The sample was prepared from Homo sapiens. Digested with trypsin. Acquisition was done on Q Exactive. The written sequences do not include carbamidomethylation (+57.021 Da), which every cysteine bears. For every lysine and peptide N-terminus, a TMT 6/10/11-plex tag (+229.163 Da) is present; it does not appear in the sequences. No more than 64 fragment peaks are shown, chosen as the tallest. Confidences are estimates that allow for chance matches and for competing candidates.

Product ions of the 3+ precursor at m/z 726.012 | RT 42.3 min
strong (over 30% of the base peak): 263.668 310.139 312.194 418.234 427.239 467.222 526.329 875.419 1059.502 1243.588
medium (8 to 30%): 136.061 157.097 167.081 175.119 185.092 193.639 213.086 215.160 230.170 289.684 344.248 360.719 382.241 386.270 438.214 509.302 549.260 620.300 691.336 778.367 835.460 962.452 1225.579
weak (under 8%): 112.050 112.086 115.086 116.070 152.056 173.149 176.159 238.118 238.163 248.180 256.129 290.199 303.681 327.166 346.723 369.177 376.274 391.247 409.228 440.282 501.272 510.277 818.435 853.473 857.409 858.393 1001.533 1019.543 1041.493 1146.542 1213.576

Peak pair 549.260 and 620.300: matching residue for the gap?
A residue mass of 71.037, that of alanine (A), matches the observed gap of 71.040.

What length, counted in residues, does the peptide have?
19 residues in total.

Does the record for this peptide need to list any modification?
Yes, phosphorylation on S3.

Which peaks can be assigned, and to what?
| m/z | ion |
|---|---|
| 175.119 | y1 |
| 549.260 | y5 |
| 620.300 | y6 |
| 691.336 | y7 |
| 778.367 | y8 |
| 875.419 | y9 |
| 438.214 | y9++ |
| 962.452 | y10 |
| 1059.502 | y11 |
| 1146.542 | y12 |
| 1243.588 | y13 |
| 386.270 | b1 |
| 193.639 | b1++ |
| 467.222 | b6++ |
| 857.409 | y9-H2O |
| 858.393 | y9-NH3 |
| 1041.493 | y11-H2O |
| 1225.579 | y13-H2O |
| 440.282 | b2-NH3 |
| 526.329 | b3-H3PO4 |
| 263.668 | b3-H3PO4++ |
| 312.194 | b4-H3PO4++ |
| 360.719 | b5-H3PO4++ |
| 835.460 | b6-H3PO4 |
| 418.234 | b6-H3PO4++ |
| 1019.543 | b8-H3PO4 |
| 510.277 | b8-H3PO4++ |
| 157.097 | int. PS-CO |
| 167.081 | int. PS-H2O |
| 185.092 | int. PS |
| 213.086 | int. PD |
| 238.118 | int. PSA-H2O |
| 256.129 | int. PSA |
| 310.139 | int. PPD |
| 327.166 | int. PSAA |
| 369.177 | int. PSPS |
| 112.086 | imm(R-NH3) |
| 230.170 | cleaved tag |

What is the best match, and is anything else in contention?
RAS(+79.97)PPDPSPSPSAASASER
Probability: 99%

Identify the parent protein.
Little elongation complex subunit 1 (ICE1, Q9Y2F5), residues 1690 to 1708.

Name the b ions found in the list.
b1 and b6.

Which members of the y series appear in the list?
y1, y5, y6, y7, y8, y9, y10, y11, y12 and y13.

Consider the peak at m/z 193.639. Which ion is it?
The peak at m/z 193.639 comes from b1++, that is, the first residue (R), charge 2+.